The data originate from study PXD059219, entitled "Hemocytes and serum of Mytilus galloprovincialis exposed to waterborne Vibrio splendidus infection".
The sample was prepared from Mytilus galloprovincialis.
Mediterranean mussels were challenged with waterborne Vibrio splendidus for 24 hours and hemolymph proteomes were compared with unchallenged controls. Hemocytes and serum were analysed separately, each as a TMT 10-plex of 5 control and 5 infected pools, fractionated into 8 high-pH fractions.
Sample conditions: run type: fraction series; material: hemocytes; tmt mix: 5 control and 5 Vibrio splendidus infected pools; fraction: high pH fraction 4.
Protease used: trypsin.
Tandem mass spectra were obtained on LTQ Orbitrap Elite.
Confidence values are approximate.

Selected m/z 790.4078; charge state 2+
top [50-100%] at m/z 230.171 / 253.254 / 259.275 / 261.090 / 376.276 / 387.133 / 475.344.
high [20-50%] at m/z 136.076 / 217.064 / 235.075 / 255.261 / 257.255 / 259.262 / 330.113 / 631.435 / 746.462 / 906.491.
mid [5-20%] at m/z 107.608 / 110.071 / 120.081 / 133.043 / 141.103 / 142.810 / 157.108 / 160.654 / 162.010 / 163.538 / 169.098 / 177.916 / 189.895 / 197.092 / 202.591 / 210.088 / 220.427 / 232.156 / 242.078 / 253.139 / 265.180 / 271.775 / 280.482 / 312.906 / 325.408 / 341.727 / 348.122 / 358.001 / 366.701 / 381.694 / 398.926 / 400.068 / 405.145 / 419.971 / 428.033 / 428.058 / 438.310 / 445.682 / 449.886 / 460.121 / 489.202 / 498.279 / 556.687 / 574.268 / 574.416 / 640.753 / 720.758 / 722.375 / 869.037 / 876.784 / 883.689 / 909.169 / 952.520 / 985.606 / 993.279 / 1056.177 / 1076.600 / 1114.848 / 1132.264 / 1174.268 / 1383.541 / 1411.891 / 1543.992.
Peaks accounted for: 261.090 -> b2 | 387.133 -> b4-H2O | 230.171 -> intact tag | 376.276 -> y1 | 475.344 -> y2 | 330.113 -> b3-H2O | 631.435 -> y4 | 746.462 -> y5 | 906.491 -> y6 | 1076.600 -> y8 | 405.145 -> b4 | 133.043 -> imm(C(cam)) | 574.416 -> y3 | 197.092 -> b2-CH4SO | 348.122 -> b3
Plausible peptides:
  [Acetyl]-AM[Oxidation]SGVGLC[Carbamidomethyl]DGVVK[TMT6plex], 99%
Mass error: +3.9 ppm
Cleavages seen: 10 of 12
Stretches of unproven order: A1-M2, G6-L7